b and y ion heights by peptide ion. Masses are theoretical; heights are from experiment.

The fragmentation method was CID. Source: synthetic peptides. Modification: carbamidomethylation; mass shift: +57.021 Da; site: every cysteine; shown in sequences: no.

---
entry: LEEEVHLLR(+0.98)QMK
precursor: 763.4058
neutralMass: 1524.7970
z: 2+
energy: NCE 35
ions:
  243.134: 9  # b2
  278.153: 9  # y2
  372.177: 8  # b3
  406.212: 100  # y3
  425.719: 2  # b7^2+
  463.766: 6  # y7^2+
  501.219: 21  # b4
  513.300: 5  # y8^2+
  560.803: 5  # b9^2+
  563.297: 26  # y4
  577.821: 9  # y9^2+
  600.288: 20  # b5
  624.833: 27  # b10^2+
  642.342: 55  # y10^2+
  676.381: 44  # y5
  690.353: 3  # b11^2+
  706.864: 14  # y11^2+
  737.346: 37  # b6
  789.465: 36  # y6
  850.430: 61  # b7
  926.524: 95  # y7
  963.515: 86  # b8
  1025.592: 25  # y8
  1120.600: 14  # b9
  1154.635: 9  # y9
  1248.658: 9  # b10
  1283.678: 7  # y10
  1379.699: 15  # b11

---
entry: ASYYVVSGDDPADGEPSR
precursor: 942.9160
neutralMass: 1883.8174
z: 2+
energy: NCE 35
ions:
  322.140: 1  # b3
  359.204: 65  # y3
  485.203: 8  # b4
  488.246: 4  # y4
  545.268: 32  # y5
  584.271: 24  # b5
  651.284: 2  # y13^2+
  660.295: 16  # y6
  683.340: 32  # b6
  731.332: 3  # y7
  770.372: 17  # b7
  782.350: 12  # y15^2+
  827.393: 7  # b8
  828.385: 83  # y8
  863.881: 9  # y16^2+
  907.397: 2  # y17^2+
  1057.447: 35  # b10
  1058.438: 46  # y10
  1115.460: 78  # y11
  1154.500: 1  # b11
  1202.492: 100  # y12
  1225.537: 10  # b12
  1301.560: 48  # y13
  1340.564: 15  # b13
  1397.586: 5  # b14
  1400.629: 13  # y14
  1526.628: 64  # b15
  1563.692: 1  # y15
  1710.713: 3  # b17

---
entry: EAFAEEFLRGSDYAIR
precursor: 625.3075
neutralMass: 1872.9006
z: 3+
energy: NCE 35
ions:
  201.087: 7  # b2
  261.655: 1  # y4^2+
  288.203: 3  # y2
  319.169: 1  # y5^2+
  348.155: 11  # b3
  359.240: 10  # y3
  362.685: 2  # y6^2+
  391.196: 1  # y7^2+
  522.303: 19  # y4
  525.788: 36  # y9^2+
  547.269: 8  # b9^2+
  548.235: 5  # b5
  575.780: 2  # b10^2+
  599.322: 49  # y10^2+
  637.330: 23  # y5
  663.844: 100  # y11^2+
  676.810: 4  # b12^2+
  677.278: 3  # b6
  724.362: 6  # y6
  728.365: 90  # y12^2+
  758.341: 1  # b13^2+
  763.884: 51  # y13^2+
  781.384: 41  # y7
  837.418: 62  # y14^2+
  937.430: 1  # b8